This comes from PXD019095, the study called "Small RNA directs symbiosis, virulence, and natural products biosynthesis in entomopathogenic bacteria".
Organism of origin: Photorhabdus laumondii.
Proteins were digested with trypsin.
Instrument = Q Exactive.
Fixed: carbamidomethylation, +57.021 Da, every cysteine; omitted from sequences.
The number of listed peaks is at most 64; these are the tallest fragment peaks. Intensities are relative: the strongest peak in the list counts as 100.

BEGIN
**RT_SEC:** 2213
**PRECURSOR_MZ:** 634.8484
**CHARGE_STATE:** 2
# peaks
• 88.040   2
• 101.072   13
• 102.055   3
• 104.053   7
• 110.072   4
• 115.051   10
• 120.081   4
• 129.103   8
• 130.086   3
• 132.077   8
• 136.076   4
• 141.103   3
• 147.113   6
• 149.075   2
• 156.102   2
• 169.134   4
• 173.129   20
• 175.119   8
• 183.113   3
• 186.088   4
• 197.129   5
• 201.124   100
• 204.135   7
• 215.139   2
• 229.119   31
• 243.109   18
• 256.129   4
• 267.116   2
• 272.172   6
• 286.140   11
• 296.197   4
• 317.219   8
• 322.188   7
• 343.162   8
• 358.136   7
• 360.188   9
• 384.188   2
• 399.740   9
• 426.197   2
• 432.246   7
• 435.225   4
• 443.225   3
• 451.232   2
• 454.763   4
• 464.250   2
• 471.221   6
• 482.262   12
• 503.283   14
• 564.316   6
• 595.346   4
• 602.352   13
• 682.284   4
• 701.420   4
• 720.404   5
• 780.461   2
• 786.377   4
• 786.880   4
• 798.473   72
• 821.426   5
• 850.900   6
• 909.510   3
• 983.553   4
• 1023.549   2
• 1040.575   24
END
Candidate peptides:
1. DIGGQPVVADLGK (secure, 99%)
Molecular formula: C55H93N15O19
Precursor mass error: +4.0 ppm
Share of listed intensity explained: 74%
Protein: DNA translocase FtsK (GPY51_00395, A0A6L9JER3)
Protein positions: 770-782
Taxon: Photorhabdus laumondii
Precursor neutral mass: 1267.682 Da
Order taken from the database: D1-I2
Identified fragments:
147.113: y(1)
204.135: y(2)
317.219: y(3)
432.246: y(4)
503.283: y(5)
602.352: y(6)
701.420: y(7)
798.473: y(8)
399.740: y(8)^2
983.553: y(10)
1040.575: y(11)
229.119: b(2)
286.140: b(3)
343.162: b(4)
471.221: b(5)
129.103: y(1)-H2O
130.086: y(1)-NH3
780.461: y(8)-H2O
909.510: y(9)-NH3
454.763: y(9)-H2O^2
1023.549: y(11)-NH3
88.040: a(1)
201.124: a(2)
443.225: a(5)
115.051: GG internal
169.134: PV-CO internal
186.088: GQ internal
197.129: PV internal
243.109: GGQ internal
296.197: PVV internal
482.262: PVVAD internal
595.346: PVVADL internal
101.072: imm. Q